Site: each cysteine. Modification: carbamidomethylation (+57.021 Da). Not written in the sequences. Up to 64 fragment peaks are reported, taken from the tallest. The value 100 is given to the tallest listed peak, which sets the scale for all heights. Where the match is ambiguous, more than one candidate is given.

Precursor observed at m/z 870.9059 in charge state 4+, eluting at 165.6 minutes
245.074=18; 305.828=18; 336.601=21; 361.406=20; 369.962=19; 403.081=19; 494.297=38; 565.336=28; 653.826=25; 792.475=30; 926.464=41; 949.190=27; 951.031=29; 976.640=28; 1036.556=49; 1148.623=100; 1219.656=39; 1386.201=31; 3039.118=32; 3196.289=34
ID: AGNALGGVDNEEEEELGDEAMMALDQNLASLFK - 60%
Peak assignments:
245.074=18 ?; 305.828=18 ?; 336.601=21 ?; 361.406=20 ?; 369.962=19 ?; 403.081=19 ?; 494.297=38 y4; 565.336=28 y5; 653.826=25 ?; 792.475=30 y7; 926.464=41 ?; 949.190=27 ?; 951.031=29 ?; 976.640=28 ?; 1036.556=49 ?; 1148.623=100 y10; 1219.656=39 y11; 1386.201=31 ?; 3039.118=32 ?; 3196.289=34 ?

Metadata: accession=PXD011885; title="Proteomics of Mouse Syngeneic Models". Organism: Mus musculus. Recorded for this sample: strain: A20; tumor type: B cell lymphoma; extract: membrane-enriched fraction. Protein digestion was performed with trypsin. Data were collected with HCD fragmentation on Q Exactive.